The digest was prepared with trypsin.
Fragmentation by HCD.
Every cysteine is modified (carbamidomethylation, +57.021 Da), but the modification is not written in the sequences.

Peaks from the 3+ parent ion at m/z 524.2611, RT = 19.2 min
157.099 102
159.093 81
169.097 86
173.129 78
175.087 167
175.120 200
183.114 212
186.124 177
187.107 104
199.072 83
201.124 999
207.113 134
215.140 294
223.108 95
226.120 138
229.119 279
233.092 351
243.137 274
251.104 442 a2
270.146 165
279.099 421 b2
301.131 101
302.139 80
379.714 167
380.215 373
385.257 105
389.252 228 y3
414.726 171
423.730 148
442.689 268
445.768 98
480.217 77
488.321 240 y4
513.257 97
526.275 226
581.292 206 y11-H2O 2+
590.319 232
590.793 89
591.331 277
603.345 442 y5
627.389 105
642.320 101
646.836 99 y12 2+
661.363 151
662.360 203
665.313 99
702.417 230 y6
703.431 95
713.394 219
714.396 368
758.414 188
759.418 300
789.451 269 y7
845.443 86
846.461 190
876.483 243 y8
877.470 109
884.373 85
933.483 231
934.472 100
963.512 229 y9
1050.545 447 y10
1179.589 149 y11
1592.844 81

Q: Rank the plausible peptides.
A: YDLESSSSVDVNKK
Estimated confidence: 99%

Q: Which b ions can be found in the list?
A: b2.

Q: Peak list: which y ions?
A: y3, y4, y5, y6, y7, y8, y9, y10, y11 and y12.

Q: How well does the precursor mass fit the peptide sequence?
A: Computed m/z 524.2580, giving +5.9 ppm error.